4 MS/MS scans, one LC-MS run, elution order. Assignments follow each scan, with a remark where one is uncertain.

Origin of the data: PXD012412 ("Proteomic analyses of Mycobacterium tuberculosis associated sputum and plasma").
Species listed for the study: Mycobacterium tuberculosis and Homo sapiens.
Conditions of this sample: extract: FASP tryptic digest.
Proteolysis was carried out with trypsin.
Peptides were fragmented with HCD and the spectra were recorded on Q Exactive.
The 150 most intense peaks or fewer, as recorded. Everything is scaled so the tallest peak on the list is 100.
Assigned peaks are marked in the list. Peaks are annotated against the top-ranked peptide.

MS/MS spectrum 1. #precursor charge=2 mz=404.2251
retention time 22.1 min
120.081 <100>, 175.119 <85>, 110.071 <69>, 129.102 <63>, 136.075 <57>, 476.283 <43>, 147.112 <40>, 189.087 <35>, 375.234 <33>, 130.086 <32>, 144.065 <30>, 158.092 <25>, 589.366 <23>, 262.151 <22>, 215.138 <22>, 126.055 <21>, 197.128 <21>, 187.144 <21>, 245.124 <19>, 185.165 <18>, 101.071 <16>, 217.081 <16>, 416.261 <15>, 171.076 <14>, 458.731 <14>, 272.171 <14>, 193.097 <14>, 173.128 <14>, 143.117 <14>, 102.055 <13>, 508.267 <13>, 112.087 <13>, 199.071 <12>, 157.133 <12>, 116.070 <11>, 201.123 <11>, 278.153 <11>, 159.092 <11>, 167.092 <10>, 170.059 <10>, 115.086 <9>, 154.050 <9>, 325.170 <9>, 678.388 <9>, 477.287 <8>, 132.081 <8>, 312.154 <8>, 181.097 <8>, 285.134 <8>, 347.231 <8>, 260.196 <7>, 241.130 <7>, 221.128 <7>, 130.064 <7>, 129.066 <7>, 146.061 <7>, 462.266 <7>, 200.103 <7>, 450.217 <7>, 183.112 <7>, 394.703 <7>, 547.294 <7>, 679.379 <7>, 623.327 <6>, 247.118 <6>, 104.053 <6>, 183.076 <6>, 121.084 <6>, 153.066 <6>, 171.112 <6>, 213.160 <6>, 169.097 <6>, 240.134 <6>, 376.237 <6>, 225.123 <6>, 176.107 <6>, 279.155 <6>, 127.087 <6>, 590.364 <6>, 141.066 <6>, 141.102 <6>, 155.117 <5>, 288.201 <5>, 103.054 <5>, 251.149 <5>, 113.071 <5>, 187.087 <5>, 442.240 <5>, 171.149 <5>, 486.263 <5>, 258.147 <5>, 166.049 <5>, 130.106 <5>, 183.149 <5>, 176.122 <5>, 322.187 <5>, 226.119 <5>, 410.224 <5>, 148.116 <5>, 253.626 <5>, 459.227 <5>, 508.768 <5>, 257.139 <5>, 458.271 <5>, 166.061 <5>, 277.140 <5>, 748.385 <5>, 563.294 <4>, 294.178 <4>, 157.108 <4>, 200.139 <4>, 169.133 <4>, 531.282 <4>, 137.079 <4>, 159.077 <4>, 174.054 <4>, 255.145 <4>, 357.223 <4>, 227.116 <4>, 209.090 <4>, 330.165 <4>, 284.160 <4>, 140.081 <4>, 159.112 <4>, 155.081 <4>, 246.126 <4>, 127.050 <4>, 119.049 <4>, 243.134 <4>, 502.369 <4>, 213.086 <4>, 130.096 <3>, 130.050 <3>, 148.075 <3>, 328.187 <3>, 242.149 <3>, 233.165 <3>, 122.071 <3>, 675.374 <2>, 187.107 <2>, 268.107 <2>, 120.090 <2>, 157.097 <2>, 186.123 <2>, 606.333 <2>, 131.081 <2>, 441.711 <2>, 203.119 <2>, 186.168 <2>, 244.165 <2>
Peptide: not identified

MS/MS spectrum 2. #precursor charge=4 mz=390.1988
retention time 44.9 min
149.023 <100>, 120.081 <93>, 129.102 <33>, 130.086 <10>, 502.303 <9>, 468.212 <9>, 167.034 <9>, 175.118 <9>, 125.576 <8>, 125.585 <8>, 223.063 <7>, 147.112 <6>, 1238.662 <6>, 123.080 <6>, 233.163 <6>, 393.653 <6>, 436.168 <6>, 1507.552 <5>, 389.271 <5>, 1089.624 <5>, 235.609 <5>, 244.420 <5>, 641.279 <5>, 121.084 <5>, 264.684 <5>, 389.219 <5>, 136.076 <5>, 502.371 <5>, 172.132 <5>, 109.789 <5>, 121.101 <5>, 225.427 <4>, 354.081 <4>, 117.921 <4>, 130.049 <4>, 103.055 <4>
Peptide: unassigned

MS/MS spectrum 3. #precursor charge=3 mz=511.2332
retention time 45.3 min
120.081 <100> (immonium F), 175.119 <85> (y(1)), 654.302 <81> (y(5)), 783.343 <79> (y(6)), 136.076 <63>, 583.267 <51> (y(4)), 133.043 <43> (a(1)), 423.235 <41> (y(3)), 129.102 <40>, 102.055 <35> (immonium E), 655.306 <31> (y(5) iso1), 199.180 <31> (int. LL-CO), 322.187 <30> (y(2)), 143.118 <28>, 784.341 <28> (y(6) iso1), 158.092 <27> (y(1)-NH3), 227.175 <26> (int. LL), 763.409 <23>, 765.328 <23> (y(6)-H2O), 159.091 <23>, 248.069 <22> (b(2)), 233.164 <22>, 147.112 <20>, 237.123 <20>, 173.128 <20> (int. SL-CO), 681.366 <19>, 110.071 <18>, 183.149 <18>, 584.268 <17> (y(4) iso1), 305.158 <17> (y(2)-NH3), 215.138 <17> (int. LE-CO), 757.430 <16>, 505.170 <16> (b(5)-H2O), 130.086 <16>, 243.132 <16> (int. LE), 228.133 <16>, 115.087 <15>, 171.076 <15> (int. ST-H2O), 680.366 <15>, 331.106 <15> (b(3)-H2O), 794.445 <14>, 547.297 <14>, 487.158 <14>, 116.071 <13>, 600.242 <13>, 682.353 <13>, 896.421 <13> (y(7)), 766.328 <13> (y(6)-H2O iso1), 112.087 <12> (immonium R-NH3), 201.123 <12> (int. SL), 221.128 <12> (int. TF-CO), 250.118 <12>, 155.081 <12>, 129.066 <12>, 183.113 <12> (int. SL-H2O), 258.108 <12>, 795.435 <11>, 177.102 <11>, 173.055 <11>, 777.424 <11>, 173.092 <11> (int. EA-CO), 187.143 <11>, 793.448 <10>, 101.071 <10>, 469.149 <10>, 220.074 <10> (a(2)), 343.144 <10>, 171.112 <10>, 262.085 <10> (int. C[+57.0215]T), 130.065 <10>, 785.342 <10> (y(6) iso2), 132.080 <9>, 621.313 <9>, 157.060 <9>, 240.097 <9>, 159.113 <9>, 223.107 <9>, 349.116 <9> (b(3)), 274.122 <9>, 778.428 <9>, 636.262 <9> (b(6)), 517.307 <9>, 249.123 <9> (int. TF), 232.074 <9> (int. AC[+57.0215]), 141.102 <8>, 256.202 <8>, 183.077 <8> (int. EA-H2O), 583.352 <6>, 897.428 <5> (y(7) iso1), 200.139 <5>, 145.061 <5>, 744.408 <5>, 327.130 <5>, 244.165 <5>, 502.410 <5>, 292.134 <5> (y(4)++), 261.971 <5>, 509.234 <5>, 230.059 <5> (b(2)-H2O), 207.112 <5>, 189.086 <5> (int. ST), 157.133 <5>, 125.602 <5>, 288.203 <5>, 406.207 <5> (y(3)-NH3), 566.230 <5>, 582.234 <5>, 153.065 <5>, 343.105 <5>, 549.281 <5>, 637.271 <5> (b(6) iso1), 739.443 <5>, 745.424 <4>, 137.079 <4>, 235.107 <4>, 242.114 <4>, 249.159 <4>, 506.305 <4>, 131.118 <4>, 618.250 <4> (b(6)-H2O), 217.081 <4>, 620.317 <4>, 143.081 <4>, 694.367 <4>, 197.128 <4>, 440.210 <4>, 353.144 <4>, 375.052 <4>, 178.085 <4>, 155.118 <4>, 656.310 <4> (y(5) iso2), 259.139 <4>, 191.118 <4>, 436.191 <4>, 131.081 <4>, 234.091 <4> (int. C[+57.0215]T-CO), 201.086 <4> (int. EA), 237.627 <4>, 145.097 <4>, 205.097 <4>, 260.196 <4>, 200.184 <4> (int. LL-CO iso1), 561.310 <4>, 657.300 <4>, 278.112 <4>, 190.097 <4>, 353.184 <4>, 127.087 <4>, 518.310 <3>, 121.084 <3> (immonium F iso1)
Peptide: C[+57.0215]STSSLLEAC[+57.0215]TFR (confident)
Modifications: carbamidomethylation on C1 and carbamidomethylation on C10 | Calculated mass: 1530.6807 Da | Bonds covered: 9 of 12 | Species: Homo sapiens | Order not shown by the fragments: C1-S2, S4-L6

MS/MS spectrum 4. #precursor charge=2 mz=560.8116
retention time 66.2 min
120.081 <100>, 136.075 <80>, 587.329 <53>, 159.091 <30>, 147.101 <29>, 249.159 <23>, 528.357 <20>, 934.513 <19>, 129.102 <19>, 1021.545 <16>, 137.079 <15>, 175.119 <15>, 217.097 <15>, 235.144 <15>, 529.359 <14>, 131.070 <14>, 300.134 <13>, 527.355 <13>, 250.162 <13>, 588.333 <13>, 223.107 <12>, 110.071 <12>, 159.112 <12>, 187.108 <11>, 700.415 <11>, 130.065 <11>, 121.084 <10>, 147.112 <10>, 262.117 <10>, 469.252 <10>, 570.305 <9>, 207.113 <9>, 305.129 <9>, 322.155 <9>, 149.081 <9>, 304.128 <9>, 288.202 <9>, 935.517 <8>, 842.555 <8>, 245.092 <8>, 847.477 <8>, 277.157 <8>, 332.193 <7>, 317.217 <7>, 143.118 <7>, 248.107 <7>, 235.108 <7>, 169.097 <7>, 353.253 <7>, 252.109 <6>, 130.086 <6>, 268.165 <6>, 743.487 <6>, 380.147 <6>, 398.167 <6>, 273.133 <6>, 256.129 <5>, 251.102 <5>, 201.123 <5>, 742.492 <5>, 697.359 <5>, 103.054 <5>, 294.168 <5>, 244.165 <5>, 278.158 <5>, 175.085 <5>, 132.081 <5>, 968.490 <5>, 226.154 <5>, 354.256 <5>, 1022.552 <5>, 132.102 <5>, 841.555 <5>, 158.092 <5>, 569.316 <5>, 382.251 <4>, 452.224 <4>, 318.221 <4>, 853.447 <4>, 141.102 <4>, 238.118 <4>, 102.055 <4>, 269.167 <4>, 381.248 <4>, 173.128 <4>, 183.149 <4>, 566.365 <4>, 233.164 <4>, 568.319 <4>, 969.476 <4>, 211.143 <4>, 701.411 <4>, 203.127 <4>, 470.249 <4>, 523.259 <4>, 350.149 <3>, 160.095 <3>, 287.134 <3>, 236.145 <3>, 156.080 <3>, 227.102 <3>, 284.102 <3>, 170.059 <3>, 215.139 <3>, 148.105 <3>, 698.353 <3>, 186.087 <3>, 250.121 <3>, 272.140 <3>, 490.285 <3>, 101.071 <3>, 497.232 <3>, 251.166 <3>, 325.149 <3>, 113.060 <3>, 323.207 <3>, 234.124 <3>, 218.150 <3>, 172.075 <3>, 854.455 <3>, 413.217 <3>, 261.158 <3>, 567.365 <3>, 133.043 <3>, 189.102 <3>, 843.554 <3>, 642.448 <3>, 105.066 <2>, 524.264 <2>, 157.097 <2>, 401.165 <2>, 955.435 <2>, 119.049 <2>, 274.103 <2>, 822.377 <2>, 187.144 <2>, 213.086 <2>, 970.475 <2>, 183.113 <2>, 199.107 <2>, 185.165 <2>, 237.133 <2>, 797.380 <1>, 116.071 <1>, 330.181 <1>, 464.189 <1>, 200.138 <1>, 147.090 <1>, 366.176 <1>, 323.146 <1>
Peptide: none found
Some peaks fit a peptide that may have been co-isolated: FNWYVDGVEVHNAK, 3+, precursor 559.94. Ions: 147.11 (y(1)), 218.15 (y(2)), 262.12 (b(2)), 332.19 (y(3)), 469.25 (y(4)), 568.32 (y(5)), 697.36 (y(6)), 853.45 (y(8))